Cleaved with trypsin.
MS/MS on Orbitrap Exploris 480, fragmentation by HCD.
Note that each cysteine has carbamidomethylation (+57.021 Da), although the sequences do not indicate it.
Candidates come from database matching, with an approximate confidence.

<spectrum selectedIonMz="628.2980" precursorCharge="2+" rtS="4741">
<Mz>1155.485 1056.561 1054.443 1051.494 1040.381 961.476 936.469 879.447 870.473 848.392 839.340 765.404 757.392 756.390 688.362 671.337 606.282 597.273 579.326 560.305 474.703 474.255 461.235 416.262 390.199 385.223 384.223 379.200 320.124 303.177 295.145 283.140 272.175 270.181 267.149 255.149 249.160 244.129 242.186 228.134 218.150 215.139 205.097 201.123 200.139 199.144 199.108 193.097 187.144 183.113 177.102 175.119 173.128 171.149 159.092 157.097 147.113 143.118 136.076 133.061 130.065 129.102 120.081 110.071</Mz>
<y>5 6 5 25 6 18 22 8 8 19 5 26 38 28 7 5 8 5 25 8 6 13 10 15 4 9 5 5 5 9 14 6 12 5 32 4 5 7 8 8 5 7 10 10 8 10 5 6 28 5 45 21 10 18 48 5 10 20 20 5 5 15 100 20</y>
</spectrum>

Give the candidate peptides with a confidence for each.
GFDGNWYLQR
Match confidence: 0.99

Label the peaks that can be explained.
175.12: y1
303.18: y2
416.26: y3
579.33: y4
765.40: y5
879.45: y6
936.47: y7
1051.49: y8
205.10: b2
320.12: b3
177.10: a2
120.08: imm(F)
136.08: imm(Y)
159.09: imm(W)

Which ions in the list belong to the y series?
y1, y2, y3, y4, y5, y6, y7 and y8.

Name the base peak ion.
The ion imm(F) accounts for m/z 120.081: the immonium ion of phenylalanine.